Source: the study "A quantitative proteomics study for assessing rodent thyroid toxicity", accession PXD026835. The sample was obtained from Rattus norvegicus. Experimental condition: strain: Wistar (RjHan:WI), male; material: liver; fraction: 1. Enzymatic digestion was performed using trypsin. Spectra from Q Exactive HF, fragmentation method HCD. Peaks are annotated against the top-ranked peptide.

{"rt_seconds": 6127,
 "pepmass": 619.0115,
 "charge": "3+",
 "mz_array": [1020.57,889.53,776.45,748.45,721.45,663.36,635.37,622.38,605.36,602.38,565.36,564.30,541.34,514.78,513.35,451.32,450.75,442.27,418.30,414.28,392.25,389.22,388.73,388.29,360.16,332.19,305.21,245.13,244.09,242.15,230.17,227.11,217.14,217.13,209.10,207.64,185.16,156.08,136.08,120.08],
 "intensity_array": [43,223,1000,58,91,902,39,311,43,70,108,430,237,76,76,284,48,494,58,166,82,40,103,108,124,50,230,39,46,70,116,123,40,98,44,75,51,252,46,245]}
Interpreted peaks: 442.27 b1, 156.08 y1, 120.08 imm. F, 541.34 b2, 305.21 whole tag, 414.28 a1, 360.16 int PFD, 227.11 y2, 513.35 a2, 514.78 b6++, 450.75 b5++, 209.10 y2-H2O, 389.22 int QFI
Proposed sequence: [TMTpro]-HVPFDQFIQLVAH 99%
Modified residues: a TMTpro tag on the N-terminus
Chemical formula: C82[13C]7H132N20[15N]2O21
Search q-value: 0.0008
Neutral mass: 1854.013 Da
Peptide ends: one end was not made by the enzyme